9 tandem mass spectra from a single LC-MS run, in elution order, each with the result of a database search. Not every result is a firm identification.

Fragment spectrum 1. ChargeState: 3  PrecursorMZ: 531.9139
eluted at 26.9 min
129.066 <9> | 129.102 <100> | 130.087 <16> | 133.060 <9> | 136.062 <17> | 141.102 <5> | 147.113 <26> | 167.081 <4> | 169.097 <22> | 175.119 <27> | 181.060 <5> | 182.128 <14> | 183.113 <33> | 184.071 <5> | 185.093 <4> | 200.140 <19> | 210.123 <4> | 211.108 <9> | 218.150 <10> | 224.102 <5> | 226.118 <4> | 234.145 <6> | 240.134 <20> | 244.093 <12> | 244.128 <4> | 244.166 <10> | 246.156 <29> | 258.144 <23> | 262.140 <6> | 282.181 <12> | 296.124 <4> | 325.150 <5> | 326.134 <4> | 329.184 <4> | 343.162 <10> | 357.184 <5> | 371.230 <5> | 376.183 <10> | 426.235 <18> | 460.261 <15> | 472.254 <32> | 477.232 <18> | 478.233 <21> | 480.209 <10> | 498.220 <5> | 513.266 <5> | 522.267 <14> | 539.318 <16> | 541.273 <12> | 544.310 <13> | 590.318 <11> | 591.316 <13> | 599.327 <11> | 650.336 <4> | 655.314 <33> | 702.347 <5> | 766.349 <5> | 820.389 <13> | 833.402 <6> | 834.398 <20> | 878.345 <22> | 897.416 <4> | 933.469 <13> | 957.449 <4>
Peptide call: KEPAISSQNS[+79.9663]PEAR
How sure: secure
Backbone bonds with an ion: 6 of 13; Measured neutral mass: 1592.720 Da; Order taken from the database: K1-E2, P3-A4, S6-S10, P11-E12
Fragment ions:
129.066 <9> ? | 129.102 <100> ? | 130.087 <16> ? | 133.060 <9> ? | 136.062 <17> ? | 141.102 <5> ? | 147.113 <26> ? | 167.081 <4> ? | 169.097 <22> b_3-H2O^2+ | 175.119 <27> y_1 | 181.060 <5> ? | 182.128 <14> ? | 183.113 <33> ? | 184.071 <5> ? | 185.093 <4> ? | 200.140 <19> ? | 210.123 <4> ? | 211.108 <9> ? | 218.150 <10> ? | 224.102 <5> ? | 226.118 <4> ? | 234.145 <6> ? | 240.134 <20> b_2-H2O | 244.093 <12> ? | 244.128 <4> ? | 244.166 <10> ? | 246.156 <29> y_2 | 258.144 <23> b_2 | 262.140 <6> ? | 282.181 <12> internal-PAI | 296.124 <4> ? | 325.150 <5> ? | 326.134 <4> ? | 329.184 <4> ? | 343.162 <10> ? | 357.184 <5> y_3-H2O | 371.230 <5> ? | 376.183 <10> ? | 426.235 <18> b_4 | 460.261 <15> ? | 472.254 <32> y_4 | 477.232 <18> ? | 478.233 <21> ? | 480.209 <10> ? | 498.220 <5> ? | 513.266 <5> ? | 522.267 <14> ? | 539.318 <16> b_5 | 541.273 <12> y_5-H3PO4 | 544.310 <13> ? | 590.318 <11> ? | 591.316 <13> ? | 599.327 <11> ? | 650.336 <4> ? | 655.314 <33> y_6-H3PO4 | 702.347 <5> ? | 766.349 <5> ? | 820.389 <13> ? | 833.402 <6> ? | 834.398 <20> ? | 878.345 <22> ? | 897.416 <4> ? | 933.469 <13> ? | 957.449 <4> ?
Likely interfering peptide: QVDQLTNDK (2+, m/z 530.77): 147.113 y_1, 262.140 y_2, 343.162 b_3, 376.183 y_3, 477.232 y_4, 590.318 y_5, 833.402 y_7

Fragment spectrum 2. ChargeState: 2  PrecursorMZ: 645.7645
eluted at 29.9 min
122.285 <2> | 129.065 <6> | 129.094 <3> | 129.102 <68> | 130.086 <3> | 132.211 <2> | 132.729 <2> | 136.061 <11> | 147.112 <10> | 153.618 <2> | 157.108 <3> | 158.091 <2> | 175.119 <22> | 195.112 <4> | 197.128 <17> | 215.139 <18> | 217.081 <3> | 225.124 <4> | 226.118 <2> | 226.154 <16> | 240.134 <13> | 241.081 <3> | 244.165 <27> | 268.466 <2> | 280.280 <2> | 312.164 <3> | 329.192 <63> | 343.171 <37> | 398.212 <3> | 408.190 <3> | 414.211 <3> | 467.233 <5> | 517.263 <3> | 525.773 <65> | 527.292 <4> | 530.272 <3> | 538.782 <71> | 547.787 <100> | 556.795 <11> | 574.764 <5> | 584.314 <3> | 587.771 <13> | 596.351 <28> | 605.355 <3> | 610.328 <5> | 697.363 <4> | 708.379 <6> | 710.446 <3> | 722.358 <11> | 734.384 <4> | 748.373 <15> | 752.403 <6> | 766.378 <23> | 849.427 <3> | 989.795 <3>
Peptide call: RADALTS[+79.9663]S[+79.9663]PGR
How sure: uncertain
Other contenders: RADALT[+79.9663]SS[+79.9663]PGR [uncertain]
The peaks do not settle the modification site.
Measured neutral mass: 1289.514 Da
Fragment ions for the leading candidate:
122.285 <2> ? | 129.065 <6> ? | 129.094 <3> ? | 129.102 <68> ? | 130.086 <3> ? | 132.211 <2> ? | 132.729 <2> ? | 136.061 <11> ? | 147.112 <10> ? | 153.618 <2> ? | 157.108 <3> y_1-H2O | 158.091 <2> y_1-NH3 | 175.119 <22> y_1 | 195.112 <4> ? | 197.128 <17> ? | 215.139 <18> ? | 217.081 <3> ? | 225.124 <4> ? | 226.118 <2> ? | 226.154 <16> ? | 240.134 <13> ? | 241.081 <3> ? | 244.165 <27> ? | 268.466 <2> ? | 280.280 <2> ? | 312.164 <3> y_3-NH3 | 329.192 <63> y_3 | 343.171 <37> b_3 | 398.212 <3> y_4-H3PO4 | 408.190 <3> ? | 414.211 <3> b_4 | 467.233 <5> ? | 517.263 <3> ? | 525.773 <65> ? | 527.292 <4> b_5 | 530.272 <3> ? | 538.782 <71> ? | 547.787 <100> ? | 556.795 <11> ? | 574.764 <5> ? | 584.314 <3> ? | 587.771 <13> ? | 596.351 <28> ? | 605.355 <3> ? | 610.328 <5> b_6-H2O | 697.363 <4> b_7-H3PO4 | 708.379 <6> ? | 710.446 <3> ? | 722.358 <11> ? | 734.384 <4> ? | 748.373 <15> ? | 752.403 <6> ? | 766.378 <23> ? | 849.427 <3> ? | 989.795 <3> ?

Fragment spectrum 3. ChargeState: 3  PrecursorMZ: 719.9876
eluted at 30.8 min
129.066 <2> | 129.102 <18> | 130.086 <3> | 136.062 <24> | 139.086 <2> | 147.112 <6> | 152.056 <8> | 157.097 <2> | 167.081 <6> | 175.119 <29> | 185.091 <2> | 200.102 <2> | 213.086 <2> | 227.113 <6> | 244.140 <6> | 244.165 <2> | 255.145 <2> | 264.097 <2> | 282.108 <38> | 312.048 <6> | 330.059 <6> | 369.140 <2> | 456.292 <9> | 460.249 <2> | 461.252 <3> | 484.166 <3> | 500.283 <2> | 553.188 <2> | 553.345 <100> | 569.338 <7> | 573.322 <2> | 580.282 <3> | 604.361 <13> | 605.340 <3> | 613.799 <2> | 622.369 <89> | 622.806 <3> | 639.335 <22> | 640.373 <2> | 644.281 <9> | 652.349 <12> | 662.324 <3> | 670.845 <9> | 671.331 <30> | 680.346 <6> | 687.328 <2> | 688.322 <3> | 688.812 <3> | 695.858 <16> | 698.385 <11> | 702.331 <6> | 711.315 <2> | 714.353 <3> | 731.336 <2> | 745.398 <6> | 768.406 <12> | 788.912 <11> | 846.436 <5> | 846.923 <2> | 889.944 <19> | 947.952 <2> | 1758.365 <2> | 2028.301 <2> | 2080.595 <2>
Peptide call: S[+79.9663]PDSDSVSPGPQRPPPSSQR
How sure: probable
Backbone bonds with an ion: 8 of 19; Measured neutral mass: 2156.941 Da; Order taken from the database: S1-D3, P9-R13, P14-Q19
Fragment ions:
129.066 <2> ? | 129.102 <18> ? | 130.086 <3> ? | 136.062 <24> ? | 139.086 <2> ? | 147.112 <6> ? | 152.056 <8> ? | 157.097 <2> ? | 167.081 <6> b_2-H3PO4 | 175.119 <29> y_1 | 185.091 <2> ? | 200.102 <2> ? | 213.086 <2> ? | 227.113 <6> ? | 244.140 <6> ? | 244.165 <2> ? | 255.145 <2> ? | 264.097 <2> ? | 282.108 <38> b_3-H3PO4 | 312.048 <6> ? | 330.059 <6> ? | 369.140 <2> b_4-H3PO4 | 456.292 <9> ? | 460.249 <2> ? | 461.252 <3> ? | 484.166 <3> b_5-H3PO4 | 500.283 <2> ? | 553.188 <2> ? | 553.345 <100> ? | 569.338 <7> ? | 573.322 <2> ? | 580.282 <3> ? | 604.361 <13> ? | 605.340 <3> ? | 613.799 <2> ? | 622.369 <89> ? | 622.806 <3> ? | 639.335 <22> ? | 640.373 <2> ? | 644.281 <9> ? | 652.349 <12> y_12^2+ | 662.324 <3> ? | 670.845 <9> ? | 671.331 <30> ? | 680.346 <6> ? | 687.328 <2> precursor-H3PO4^3+ | 688.322 <3> ? | 688.812 <3> ? | 695.858 <16> y_13^2+ | 698.385 <11> ? | 702.331 <6> ? | 711.315 <2> ? | 714.353 <3> ? | 731.336 <2> ? | 745.398 <6> y_14^2+ | 768.406 <12> y_7 | 788.912 <11> y_15^2+ | 846.436 <5> y_16^2+ | 846.923 <2> ? | 889.944 <19> y_17^2+ | 947.952 <2> ? | 1758.365 <2> ? | 2028.301 <2> ? | 2080.595 <2> ?

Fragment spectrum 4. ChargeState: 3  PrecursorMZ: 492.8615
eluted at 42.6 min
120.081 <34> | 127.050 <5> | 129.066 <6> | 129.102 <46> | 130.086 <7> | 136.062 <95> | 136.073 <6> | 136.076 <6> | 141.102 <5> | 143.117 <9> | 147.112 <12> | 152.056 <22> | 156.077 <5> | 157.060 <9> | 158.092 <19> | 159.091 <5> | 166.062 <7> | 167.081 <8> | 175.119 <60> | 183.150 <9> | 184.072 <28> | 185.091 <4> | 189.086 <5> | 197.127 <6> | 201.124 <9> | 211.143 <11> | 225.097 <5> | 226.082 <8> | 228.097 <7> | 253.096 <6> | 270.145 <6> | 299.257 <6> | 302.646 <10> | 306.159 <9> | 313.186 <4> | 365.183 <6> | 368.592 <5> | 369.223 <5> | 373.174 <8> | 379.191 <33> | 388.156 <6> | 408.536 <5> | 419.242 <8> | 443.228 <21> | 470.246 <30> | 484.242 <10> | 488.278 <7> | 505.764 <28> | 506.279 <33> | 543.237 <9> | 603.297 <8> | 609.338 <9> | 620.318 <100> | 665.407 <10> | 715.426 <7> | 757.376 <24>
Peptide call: GGS[+79.9663]SAS[+79.9663]LHNSLMR
How sure: favoured
Other contenders: GGSS[+79.9663]AS[+79.9663]LHNSLMR [outside chance]
The peaks do not settle the modification site.
Measured neutral mass: 1475.563 Da
Fragment ions for the leading candidate:
120.081 <34> ? | 127.050 <5> ? | 129.066 <6> ? | 129.102 <46> ? | 130.086 <7> ? | 136.062 <95> ? | 136.073 <6> ? | 136.076 <6> ? | 141.102 <5> ? | 143.117 <9> ? | 147.112 <12> ? | 152.056 <22> ? | 156.077 <5> ? | 157.060 <9> ? | 158.092 <19> y_1-NH3 | 159.091 <5> ? | 166.062 <7> ? | 167.081 <8> ? | 175.119 <60> y_1 | 183.150 <9> ? | 184.072 <28> b_3-H3PO4 | 185.091 <4> ? | 189.086 <5> ? | 197.127 <6> ? | 201.124 <9> internal-SL | 211.143 <11> ? | 225.097 <5> ? | 226.082 <8> ? | 228.097 <7> ? | 253.096 <6> ? | 270.145 <6> ? | 299.257 <6> ? | 302.646 <10> ? | 306.159 <9> y_2 | 313.186 <4> ? | 365.183 <6> ? | 368.592 <5> ? | 369.223 <5> ? | 373.174 <8> ? | 379.191 <33> y_6^2+ | 388.156 <6> ? | 408.536 <5> ? | 419.242 <8> y_3 | 443.228 <21> ? | 470.246 <30> y_8-H3PO4^2+ | 484.242 <10> ? | 488.278 <7> ? | 505.764 <28> y_9-H3PO4^2+ | 506.279 <33> y_4 | 543.237 <9> ? | 603.297 <8> ? | 609.338 <9> ? | 620.318 <100> y_5 | 665.407 <10> ? | 715.426 <7> ? | 757.376 <24> y_6

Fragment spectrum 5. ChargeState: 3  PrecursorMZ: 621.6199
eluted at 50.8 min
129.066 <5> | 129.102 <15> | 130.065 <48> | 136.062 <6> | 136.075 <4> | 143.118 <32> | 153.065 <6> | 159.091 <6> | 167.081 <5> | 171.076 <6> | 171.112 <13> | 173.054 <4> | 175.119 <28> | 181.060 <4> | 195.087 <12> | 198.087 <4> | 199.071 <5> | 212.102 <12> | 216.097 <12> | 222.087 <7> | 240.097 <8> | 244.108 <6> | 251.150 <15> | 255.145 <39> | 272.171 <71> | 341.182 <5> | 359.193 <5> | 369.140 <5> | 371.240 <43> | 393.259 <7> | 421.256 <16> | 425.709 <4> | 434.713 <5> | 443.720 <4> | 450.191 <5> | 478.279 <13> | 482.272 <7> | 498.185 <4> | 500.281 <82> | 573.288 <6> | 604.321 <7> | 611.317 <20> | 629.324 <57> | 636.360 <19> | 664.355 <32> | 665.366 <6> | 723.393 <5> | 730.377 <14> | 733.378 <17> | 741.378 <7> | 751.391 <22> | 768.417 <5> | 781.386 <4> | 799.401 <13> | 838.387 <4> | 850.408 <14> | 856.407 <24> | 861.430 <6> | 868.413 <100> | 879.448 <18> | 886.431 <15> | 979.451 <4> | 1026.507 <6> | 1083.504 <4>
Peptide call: GLLHGWSQSS[+79.9663]TEEVPR
How sure: probable
Other contenders: GLLHGWSQS[+79.9663]STEEVPR [outside chance]
The peaks do not settle the modification site.
Backbone bonds with an ion: 12 of 15; Measured neutral mass: 1861.838 Da; Order taken from the database: G1-L2, L3-H4, S9-S10
Fragment ions for the leading candidate:
129.066 <5> ? | 129.102 <15> ? | 130.065 <48> ? | 136.062 <6> ? | 136.075 <4> ? | 143.118 <32> a_2 | 153.065 <6> ? | 159.091 <6> Imm-W | 167.081 <5> ? | 171.076 <6> ? | 171.112 <13> b_2 | 173.054 <4> ? | 175.119 <28> y_1 | 181.060 <4> ? | 195.087 <12> internal-HG | 198.087 <4> internal-SQ-H2O | 199.071 <5> ? | 212.102 <12> ? | 216.097 <12> internal-SQ | 222.087 <7> ? | 240.097 <8> ? | 244.108 <6> internal-GW | 251.150 <15> internal-LH | 255.145 <39> y_2-NH3 | 272.171 <71> y_2 | 341.182 <5> ? | 359.193 <5> ? | 369.140 <5> ? | 371.240 <43> y_3 | 393.259 <7> a_4 | 421.256 <16> b_4 | 425.709 <4> ? | 434.713 <5> ? | 443.720 <4> y_8-H3PO4^2+ | 450.191 <5> ? | 478.279 <13> b_5 | 482.272 <7> y_4-H2O | 498.185 <4> ? | 500.281 <82> y_4 | 573.288 <6> ? | 604.321 <7> ? | 611.317 <20> y_5-H2O | 629.324 <57> y_5 | 636.360 <19> a_6 | 664.355 <32> b_6 | 665.366 <6> ? | 723.393 <5> a_7 | 730.377 <14> y_6 | 733.378 <17> b_7-H2O | 741.378 <7> ? | 751.391 <22> b_7 | 768.417 <5> ? | 781.386 <4> ? | 799.401 <13> y_7-H3PO4 | 838.387 <4> ? | 850.408 <14> ? | 856.407 <24> ? | 861.430 <6> b_8-H2O | 868.413 <100> ? | 879.448 <18> b_8 | 886.431 <15> y_8-H3PO4 | 979.451 <4> ? | 1026.507 <6> ? | 1083.504 <4> ?

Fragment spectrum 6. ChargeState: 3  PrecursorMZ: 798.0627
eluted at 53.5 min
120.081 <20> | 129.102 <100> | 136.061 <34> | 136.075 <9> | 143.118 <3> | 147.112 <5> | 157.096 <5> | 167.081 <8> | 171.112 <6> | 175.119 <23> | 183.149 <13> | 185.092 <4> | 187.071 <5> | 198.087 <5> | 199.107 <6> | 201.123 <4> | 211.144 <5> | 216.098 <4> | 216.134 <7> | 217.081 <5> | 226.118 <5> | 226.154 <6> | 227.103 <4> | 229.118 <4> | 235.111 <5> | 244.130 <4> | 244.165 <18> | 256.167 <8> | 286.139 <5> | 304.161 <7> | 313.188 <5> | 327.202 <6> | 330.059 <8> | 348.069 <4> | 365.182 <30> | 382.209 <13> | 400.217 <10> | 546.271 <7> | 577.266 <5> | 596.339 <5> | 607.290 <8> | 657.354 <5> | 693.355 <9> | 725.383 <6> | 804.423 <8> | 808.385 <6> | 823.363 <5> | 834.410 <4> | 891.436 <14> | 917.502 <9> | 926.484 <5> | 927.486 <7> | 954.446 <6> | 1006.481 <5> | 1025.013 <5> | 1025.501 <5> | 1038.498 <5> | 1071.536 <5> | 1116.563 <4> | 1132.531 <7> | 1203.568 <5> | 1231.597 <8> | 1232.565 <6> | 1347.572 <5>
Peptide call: KVAEQTFIKDDYLETLSS[+79.9663]PK
How sure: probable
Backbone bonds with an ion: 10 of 19; Measured neutral mass: 2391.166 Da; Order taken from the database: V2-T6, D11-Y12, L13-T15, L16-S18
Fragment ions:
120.081 <20> Imm-F | 129.102 <100> y_1-H2O | 136.061 <34> ? | 136.075 <9> Imm-Y | 143.118 <3> ? | 147.112 <5> y_1 | 157.096 <5> y_3-H3PO4^2+ | 167.081 <8> ? | 171.112 <6> ? | 175.119 <23> ? | 183.149 <13> ? | 185.092 <4> ? | 187.071 <5> ? | 198.087 <5> ? | 199.107 <6> ? | 201.123 <4> ? | 211.144 <5> b_2-NH3 | 216.098 <4> ? | 216.134 <7> ? | 217.081 <5> ? | 226.118 <5> ? | 226.154 <6> y_2-H2O | 227.103 <4> ? | 229.118 <4> ? | 235.111 <5> ? | 244.130 <4> ? | 244.165 <18> y_2 | 256.167 <8> ? | 286.139 <5> ? | 304.161 <7> ? | 313.188 <5> y_3-H3PO4 | 327.202 <6> ? | 330.059 <8> ? | 348.069 <4> ? | 365.182 <30> ? | 382.209 <13> ? | 400.217 <10> y_4-H3PO4 | 546.271 <7> ? | 577.266 <5> ? | 596.339 <5> ? | 607.290 <8> ? | 657.354 <5> b_6 | 693.355 <9> ? | 725.383 <6> ? | 804.423 <8> b_7 | 808.385 <6> ? | 823.363 <5> y_7-H2O | 834.410 <4> ? | 891.436 <14> b_15^2+ | 917.502 <9> b_8 | 926.484 <5> ? | 927.486 <7> ? | 954.446 <6> y_8 | 1006.481 <5> ? | 1025.013 <5> ? | 1025.501 <5> ? | 1038.498 <5> y_17-H2O^2+ | 1071.536 <5> ? | 1116.563 <4> ? | 1132.531 <7> y_19^2+ | 1203.568 <5> ? | 1231.597 <8> ? | 1232.565 <6> y_10 | 1347.572 <5> y_11

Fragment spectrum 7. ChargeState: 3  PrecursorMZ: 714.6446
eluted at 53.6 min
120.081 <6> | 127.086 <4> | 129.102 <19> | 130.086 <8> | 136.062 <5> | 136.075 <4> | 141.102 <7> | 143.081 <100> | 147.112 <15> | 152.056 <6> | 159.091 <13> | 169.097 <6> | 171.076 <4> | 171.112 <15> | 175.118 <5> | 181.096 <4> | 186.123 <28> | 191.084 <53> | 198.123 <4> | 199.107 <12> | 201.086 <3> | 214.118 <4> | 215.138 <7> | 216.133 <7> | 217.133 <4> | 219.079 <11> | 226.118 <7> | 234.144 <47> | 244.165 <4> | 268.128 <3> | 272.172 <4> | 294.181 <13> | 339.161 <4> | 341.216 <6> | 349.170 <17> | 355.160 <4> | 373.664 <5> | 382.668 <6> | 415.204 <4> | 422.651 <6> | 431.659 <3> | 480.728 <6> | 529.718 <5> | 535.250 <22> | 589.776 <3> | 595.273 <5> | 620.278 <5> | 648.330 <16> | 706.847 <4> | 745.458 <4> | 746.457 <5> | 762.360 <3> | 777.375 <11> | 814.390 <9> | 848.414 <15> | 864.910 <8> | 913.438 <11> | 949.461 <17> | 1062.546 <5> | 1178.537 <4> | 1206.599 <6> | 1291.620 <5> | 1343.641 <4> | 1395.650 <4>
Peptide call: SMPTSQS[+79.9663]HGSLTAELWDSK
How sure: favoured
Other contenders: SMPTS[+79.9663]QSHGSLTAELWDSK [outside chance]
The peaks do not settle the modification site.
Measured neutral mass: 2140.912 Da
Fragment ions for the leading candidate:
120.081 <6> ? | 127.086 <4> ? | 129.102 <19> y_1-H2O | 130.086 <8> y_1-NH3 | 136.062 <5> ? | 136.075 <4> ? | 141.102 <7> ? | 143.081 <100> ? | 147.112 <15> y_1 | 152.056 <6> ? | 159.091 <13> Imm-W | 169.097 <6> ? | 171.076 <4> ? | 171.112 <15> internal-PT-CO | 175.118 <5> ? | 181.096 <4> internal-PT-H2O | 186.123 <28> ? | 191.084 <53> a_2 | 198.123 <4> ? | 199.107 <12> internal-PT | 201.086 <3> internal-AE | 214.118 <4> ? | 215.138 <7> internal-LT | 216.133 <7> y_2-H2O | 217.133 <4> ? | 219.079 <11> b_2 | 226.118 <7> ? | 234.144 <47> y_2 | 244.165 <4> ? | 268.128 <3> y_4^2+ | 272.172 <4> ? | 294.181 <13> ? | 339.161 <4> ? | 341.216 <6> ? | 349.170 <17> y_3 | 355.160 <4> ? | 373.664 <5> ? | 382.668 <6> ? | 415.204 <4> ? | 422.651 <6> ? | 431.659 <3> ? | 480.728 <6> ? | 529.718 <5> ? | 535.250 <22> y_4 | 589.776 <3> ? | 595.273 <5> ? | 620.278 <5> ? | 648.330 <16> y_5 | 706.847 <4> y_13-H3PO4^2+ | 745.458 <4> ? | 746.457 <5> ? | 762.360 <3> ? | 777.375 <11> y_6 | 814.390 <9> y_15-H3PO4^2+ | 848.414 <15> y_7 | 864.910 <8> y_16-H3PO4^2+ | 913.438 <11> y_17-H3PO4^2+ | 949.461 <17> y_8 | 1062.546 <5> y_9 | 1178.537 <4> ? | 1206.599 <6> y_11 | 1291.620 <5> ? | 1343.641 <4> ? | 1395.650 <4> ?

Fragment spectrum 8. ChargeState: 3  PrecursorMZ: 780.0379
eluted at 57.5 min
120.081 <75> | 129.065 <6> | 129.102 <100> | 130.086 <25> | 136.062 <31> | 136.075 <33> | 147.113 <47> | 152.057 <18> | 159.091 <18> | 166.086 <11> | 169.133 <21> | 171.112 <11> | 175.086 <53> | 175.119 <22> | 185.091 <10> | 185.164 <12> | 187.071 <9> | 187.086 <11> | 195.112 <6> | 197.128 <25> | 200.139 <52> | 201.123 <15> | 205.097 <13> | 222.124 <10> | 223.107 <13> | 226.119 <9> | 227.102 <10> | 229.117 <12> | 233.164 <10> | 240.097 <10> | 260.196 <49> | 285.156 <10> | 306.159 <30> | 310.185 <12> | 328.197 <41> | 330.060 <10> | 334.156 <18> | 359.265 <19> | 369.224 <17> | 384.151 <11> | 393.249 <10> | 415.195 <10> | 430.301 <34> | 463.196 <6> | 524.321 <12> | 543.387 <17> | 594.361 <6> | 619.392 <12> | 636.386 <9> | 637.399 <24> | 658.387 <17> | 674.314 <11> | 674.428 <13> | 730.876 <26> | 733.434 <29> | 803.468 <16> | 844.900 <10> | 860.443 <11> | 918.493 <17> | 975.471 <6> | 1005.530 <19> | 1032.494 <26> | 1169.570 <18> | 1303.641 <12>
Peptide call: AKQPVIGDQNS[+79.9663]DSDEMLAVLK
How sure: probable
Backbone bonds with an ion: 13 of 20; Measured neutral mass: 2337.092 Da; Order taken from the database: A1-K2, P4-V5, G7-D12
Fragment ions:
120.081 <75> ? | 129.065 <6> ? | 129.102 <100> y_1-H2O | 130.086 <25> y_1-NH3 | 136.062 <31> ? | 136.075 <33> ? | 147.113 <47> y_1 | 152.057 <18> ? | 159.091 <18> ? | 166.086 <11> ? | 169.133 <21> ? | 171.112 <11> ? | 175.086 <53> ? | 175.119 <22> ? | 185.091 <10> ? | 185.164 <12> ? | 187.071 <9> ? | 187.086 <11> ? | 195.112 <6> ? | 197.128 <25> ? | 200.139 <52> b_2 | 201.123 <15> ? | 205.097 <13> ? | 222.124 <10> ? | 223.107 <13> ? | 226.119 <9> ? | 227.102 <10> ? | 229.117 <12> ? | 233.164 <10> ? | 240.097 <10> ? | 260.196 <49> y_2 | 285.156 <10> ? | 306.159 <30> ? | 310.185 <12> b_3-H2O | 328.197 <41> b_3 | 330.060 <10> ? | 334.156 <18> ? | 359.265 <19> y_3 | 369.224 <17> ? | 384.151 <11> ? | 393.249 <10> ? | 415.195 <10> ? | 430.301 <34> y_4 | 463.196 <6> ? | 524.321 <12> b_5 | 543.387 <17> y_5 | 594.361 <6> ? | 619.392 <12> b_6-H2O | 636.386 <9> ? | 637.399 <24> b_6 | 658.387 <17> ? | 674.314 <11> ? | 674.428 <13> y_6 | 730.876 <26> ? | 733.434 <29> ? | 803.468 <16> y_7 | 844.900 <10> ? | 860.443 <11> ? | 918.493 <17> y_8 | 975.471 <6> ? | 1005.530 <19> y_9 | 1032.494 <26> ? | 1169.570 <18> ? | 1303.641 <12> ?

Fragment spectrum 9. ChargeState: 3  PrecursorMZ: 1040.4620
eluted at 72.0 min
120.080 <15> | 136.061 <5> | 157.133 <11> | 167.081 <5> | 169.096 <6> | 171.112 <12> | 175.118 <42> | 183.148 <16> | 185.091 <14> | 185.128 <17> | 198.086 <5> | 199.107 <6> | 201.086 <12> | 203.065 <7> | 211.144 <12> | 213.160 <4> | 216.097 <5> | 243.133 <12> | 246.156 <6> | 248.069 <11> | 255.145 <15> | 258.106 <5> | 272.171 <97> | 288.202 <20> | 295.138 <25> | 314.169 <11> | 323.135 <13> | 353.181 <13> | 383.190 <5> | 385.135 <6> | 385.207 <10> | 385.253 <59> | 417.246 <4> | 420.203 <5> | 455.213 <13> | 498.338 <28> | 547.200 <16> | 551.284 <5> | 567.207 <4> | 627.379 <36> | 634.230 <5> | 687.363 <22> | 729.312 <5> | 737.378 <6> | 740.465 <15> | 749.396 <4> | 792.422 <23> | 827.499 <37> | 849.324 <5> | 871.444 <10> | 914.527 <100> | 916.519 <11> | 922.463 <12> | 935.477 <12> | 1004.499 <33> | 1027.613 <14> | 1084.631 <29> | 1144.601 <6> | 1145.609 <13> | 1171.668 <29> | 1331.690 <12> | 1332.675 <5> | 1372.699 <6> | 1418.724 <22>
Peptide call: DSSQESQSGTVS[+79.9663]DAELSC[+57.0215]SGISSLEILPR
How sure: uncertain
Other contenders: DSSQESQSGT[+79.9663]VSDAELSC[+57.0215]SGISSLEILPR [outside chance]; DSSQESQS[+79.9663]GTVSDAELSC[+57.0215]SGISSLEILPR [outside chance]
The peaks do not settle the modification site.
Measured neutral mass: 3118.364 Da
Fragment ions for the leading candidate:
120.080 <15> ? | 136.061 <5> ? | 157.133 <11> ? | 167.081 <5> ? | 169.096 <6> ? | 171.112 <12> internal-GI | 175.118 <42> y_1 | 183.148 <16> internal-LP-CO | 185.091 <14> ? | 185.128 <17> ? | 198.086 <5> internal-SQ-H2O | 199.107 <6> ? | 201.086 <12> internal-AE | 203.065 <7> b_2 | 211.144 <12> internal-LP | 213.160 <4> ? | 216.097 <5> internal-SQ | 243.133 <12> internal-EL | 246.156 <6> ? | 248.069 <11> internal-SC[+57.0215] | 255.145 <15> y_2-NH3 | 258.106 <5> internal-QE | 272.171 <97> y_2 | 288.202 <20> ? | 295.138 <25> ? | 314.169 <11> internal-AEL | 323.135 <13> ? | 353.181 <13> ? | 383.190 <5> ? | 385.135 <6> ? | 385.207 <10> ? | 385.253 <59> y_3 | 417.246 <4> ? | 420.203 <5> ? | 455.213 <13> ? | 498.338 <28> y_4 | 547.200 <16> b_5 | 551.284 <5> ? | 567.207 <4> ? | 627.379 <36> y_5 | 634.230 <5> b_6 | 687.363 <22> ? | 729.312 <5> ? | 737.378 <6> ? | 740.465 <15> y_6 | 749.396 <4> ? | 792.422 <23> ? | 827.499 <37> y_7 | 849.324 <5> b_8 | 871.444 <10> ? | 914.527 <100> y_8 | 916.519 <11> ? | 922.463 <12> ? | 935.477 <12> ? | 1004.499 <33> ? | 1027.613 <14> y_9 | 1084.631 <29> y_10 | 1144.601 <6> ? | 1145.609 <13> ? | 1171.668 <29> y_11 | 1331.690 <12> y_12 | 1332.675 <5> ? | 1372.699 <6> ? | 1418.724 <22> y_13

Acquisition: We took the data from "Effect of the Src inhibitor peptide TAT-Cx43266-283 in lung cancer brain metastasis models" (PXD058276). The sample was sourced from Mus musculus. Lysis in 8 M urea/HEPES with phosphatase inhibitors, reduction with DTT, alkylation with iodoacetamide, immobilized trypsin digestion, AssayMAP Bravo desalting and TiO2 phosphopeptide enrichment; LC-MS/MS on a Q Exactive. Experimental condition: extract: phosphopeptides (titanium dioxide enrichment). Proteins were subjected to digestion with trypsin. The measurements were made on Q Exactive.